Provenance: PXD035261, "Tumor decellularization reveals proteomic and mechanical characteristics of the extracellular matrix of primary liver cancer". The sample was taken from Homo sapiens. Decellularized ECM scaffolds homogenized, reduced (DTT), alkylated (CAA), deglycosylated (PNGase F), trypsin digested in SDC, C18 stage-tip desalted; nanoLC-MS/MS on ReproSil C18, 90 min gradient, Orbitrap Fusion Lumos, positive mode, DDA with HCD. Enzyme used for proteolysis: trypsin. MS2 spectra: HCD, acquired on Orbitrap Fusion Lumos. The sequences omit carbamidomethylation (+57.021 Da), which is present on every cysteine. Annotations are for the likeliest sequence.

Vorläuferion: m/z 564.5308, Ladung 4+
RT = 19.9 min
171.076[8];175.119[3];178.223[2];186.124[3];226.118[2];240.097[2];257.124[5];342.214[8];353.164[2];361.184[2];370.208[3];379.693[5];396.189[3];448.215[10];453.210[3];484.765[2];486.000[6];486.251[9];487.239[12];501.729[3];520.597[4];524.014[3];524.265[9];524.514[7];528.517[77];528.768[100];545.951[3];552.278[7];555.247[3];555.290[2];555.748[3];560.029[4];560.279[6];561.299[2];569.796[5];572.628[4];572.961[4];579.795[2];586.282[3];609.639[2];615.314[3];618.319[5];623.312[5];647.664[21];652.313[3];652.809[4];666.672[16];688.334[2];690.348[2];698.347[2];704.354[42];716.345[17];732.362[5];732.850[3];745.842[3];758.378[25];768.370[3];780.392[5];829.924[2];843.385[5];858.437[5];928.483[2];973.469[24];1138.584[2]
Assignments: y1 175.119 | b3-H2O 240.097 | int GVKG 342.214 | y3 361.184 | int KP[Oxidation]GA 370.208 | int P[Oxidation]GPQ 396.189 | y4 448.215 | int P[Oxidation]GPQG 453.210 | y10 2+ 487.239 | y16 3+ 520.597 | y22 4+ 528.517 | y22 4+ isotope 528.768 | int P[Oxidation]GPQGV 552.278 | precursor-H2O 4+ 560.029 | precursor-NH3 4+ 560.279 | y5 561.299 | y18 3+ 572.628 | y18 3+ isotope 572.961 | y12 2+ 579.795 | y19 3+ 615.314 | y6 618.319 | y13 2+ 623.312 | y20 3+ 647.664 | y21 3+ 666.672 | b15 2+ 698.347 | y22 3+ 704.354 | y15 2+ 716.345 | y7 732.362 | y16 2+ 780.392 | y17 2+ 829.924 | y18 2+ 858.437 | y10 973.469
Best candidate: GSP[Oxidation]GPQGVKGESGKP[Oxidation]GANGLSGER
Match confidence: 0.70
Could also be: none found